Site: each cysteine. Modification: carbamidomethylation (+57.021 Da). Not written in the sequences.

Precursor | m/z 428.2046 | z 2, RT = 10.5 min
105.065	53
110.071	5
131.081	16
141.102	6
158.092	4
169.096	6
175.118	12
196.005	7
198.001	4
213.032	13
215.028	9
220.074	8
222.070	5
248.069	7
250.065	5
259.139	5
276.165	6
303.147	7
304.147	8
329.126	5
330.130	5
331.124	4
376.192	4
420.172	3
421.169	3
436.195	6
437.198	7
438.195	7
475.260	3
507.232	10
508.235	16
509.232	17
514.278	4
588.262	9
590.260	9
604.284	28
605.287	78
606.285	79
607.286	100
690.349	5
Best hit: [Formyl]-HSQVSGGR, probability 35% or something unlisted, probability 65%
Measured neutral mass: 854.395 Da
Ions assigned: 175.118 y1; 110.071 imm(H); 690.349 y7; 376.192 y4; 158.092 y1-17; 475.260 y5

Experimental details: The proteins were cleaved with trypsin. The peptide ions were fragmented by HCD; the mass spectrometer was Orbitrap Fusion Lumos.